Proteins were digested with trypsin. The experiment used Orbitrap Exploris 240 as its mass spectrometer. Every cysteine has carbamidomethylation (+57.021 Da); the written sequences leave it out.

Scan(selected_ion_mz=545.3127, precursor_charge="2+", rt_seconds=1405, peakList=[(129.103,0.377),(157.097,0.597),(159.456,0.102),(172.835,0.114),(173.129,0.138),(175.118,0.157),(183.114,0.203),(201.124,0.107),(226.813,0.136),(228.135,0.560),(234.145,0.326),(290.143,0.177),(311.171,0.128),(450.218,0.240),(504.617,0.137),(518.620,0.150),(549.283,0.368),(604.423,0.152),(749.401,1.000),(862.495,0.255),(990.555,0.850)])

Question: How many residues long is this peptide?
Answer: 11 residues.

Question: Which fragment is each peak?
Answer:
| m/z | ion |
|---|---|
| 234.145 | y2 |
| 450.218 | y4 |
| 549.283 | y5 |
| 749.401 | y7 |
| 862.495 | y8 |
| 990.555 | y10 |
| 157.097 | b2 |
| 228.135 | b3 |
| 129.103 | a2 |
| 173.129 | internal-LS-CO |
| 183.114 | internal-LS-H2O |
| 201.124 | internal-LS |

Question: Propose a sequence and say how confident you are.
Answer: VGALSIVSESK (high, 99%)

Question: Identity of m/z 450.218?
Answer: m/z 450.218 is assigned as y4, that is, the last 4 residues (SESK), charge 1+.

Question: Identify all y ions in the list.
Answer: y2, y4, y5, y7, y8 and y10.